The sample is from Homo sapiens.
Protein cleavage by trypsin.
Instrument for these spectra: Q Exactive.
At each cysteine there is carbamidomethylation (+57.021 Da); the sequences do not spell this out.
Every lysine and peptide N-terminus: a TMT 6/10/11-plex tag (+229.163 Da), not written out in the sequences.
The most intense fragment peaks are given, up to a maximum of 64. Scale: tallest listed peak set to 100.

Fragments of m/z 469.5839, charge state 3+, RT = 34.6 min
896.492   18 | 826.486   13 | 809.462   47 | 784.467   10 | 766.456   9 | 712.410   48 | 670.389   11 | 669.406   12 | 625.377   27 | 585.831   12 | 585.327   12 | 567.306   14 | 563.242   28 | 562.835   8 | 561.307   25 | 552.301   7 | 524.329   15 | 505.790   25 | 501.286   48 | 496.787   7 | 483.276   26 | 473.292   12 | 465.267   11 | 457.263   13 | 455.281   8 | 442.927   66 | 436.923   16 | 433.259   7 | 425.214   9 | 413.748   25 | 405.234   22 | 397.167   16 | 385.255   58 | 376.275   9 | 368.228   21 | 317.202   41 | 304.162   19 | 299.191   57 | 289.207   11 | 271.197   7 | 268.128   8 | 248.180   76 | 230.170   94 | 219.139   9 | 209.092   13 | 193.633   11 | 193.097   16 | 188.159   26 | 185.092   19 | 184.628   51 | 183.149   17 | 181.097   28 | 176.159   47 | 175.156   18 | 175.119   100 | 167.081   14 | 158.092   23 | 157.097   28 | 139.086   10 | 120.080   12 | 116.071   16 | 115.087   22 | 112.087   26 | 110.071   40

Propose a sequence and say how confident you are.
S(ph)PSPSTRPIR, probability 98%

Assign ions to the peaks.
- 175.119: y1
- 230.170: whole tag
- 385.255: y3
- 712.410: y6-17
- 809.462: y7-17
- 563.242: b3-18
- 625.377: y5-17
- 483.276: b3-98
- 112.087: Imm-R-17
- 413.748: y7^2
- 505.790: y9^2
- 158.092: y1-17
- 405.234: y7-17^2
- 368.228: y3-17
- 896.492: y8-17
- 397.167: b1
- 436.923: precursor-98^3
- 524.329: y4-17
- 457.263: y8^2
- 826.486: y7
- 496.787: y9-18^2

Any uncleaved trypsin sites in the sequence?
The peptide contains none.

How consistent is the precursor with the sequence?
The error is +1.2 ppm relative to the theoretical m/z of 469.5833.

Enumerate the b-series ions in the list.
b1.